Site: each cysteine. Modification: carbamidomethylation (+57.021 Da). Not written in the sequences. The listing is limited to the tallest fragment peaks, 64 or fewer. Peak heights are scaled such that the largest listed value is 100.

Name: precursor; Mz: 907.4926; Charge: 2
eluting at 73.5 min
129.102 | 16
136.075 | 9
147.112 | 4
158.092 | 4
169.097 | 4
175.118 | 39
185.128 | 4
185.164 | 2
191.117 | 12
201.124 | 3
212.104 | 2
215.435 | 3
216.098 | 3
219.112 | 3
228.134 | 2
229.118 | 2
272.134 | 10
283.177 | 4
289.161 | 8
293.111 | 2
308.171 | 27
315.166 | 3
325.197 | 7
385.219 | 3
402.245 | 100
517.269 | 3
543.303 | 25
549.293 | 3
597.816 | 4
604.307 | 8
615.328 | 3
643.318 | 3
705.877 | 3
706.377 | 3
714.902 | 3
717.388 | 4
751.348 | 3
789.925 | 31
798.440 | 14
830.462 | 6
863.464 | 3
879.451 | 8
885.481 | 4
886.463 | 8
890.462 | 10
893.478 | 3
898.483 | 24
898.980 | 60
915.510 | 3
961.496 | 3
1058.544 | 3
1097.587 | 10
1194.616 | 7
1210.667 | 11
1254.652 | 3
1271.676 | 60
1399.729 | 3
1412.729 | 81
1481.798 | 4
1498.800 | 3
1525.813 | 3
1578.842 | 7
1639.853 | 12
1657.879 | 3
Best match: AFPARPVNMLLSDINR
Conf.: 0.99
Modifications: none
Monoisotopic mass: 1812.9669 Da
Error: +2.1 ppm
Intensity explained: 81%
Cleavages seen: 11 of 15
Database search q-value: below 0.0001
Source protein: Tyrosinase copper-binding domain-containing protein (100116823, A0A7M6UVN2)
Stretches of unproven order: A1-F2, A4-R5, P6-N8
Fragment annotation:
ion	m/z
y1	175.118
y2	289.161
y3	402.245
y4	517.269
y5	604.307
y6	717.388
y7	830.462
y8	961.496
y11	1271.676
y13	1498.800
y14++	798.440
b2	219.112
b5	543.303
b10	1097.587
b10++	549.293
b11	1210.667
b13	1412.729
b14	1525.813
b15	1639.853
y1-NH3	158.092
y2-NH3	272.134
y3-NH3	385.219
y9-NH3	1058.544
y11-NH3	1254.652
y12-NH3++	705.877
y13-NH3	1481.798
y14-NH3	1578.842
y14-NH3++	789.925
y15-NH3++	863.464
a2	191.117
precursor-H2O++	898.483
precursor-NH3++	898.980
internal PA	169.097
internal LS	201.124
internal IN	228.134
internal DI	229.118
internal PAR	325.197
y12-NH3++ 13C	706.377

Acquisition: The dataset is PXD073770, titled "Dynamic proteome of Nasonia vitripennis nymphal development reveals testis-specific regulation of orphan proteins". The sample was taken from Nasonia vitripennis. For digestion, trypsin was used. Measurements were performed with Q Exactive HF as the instrument.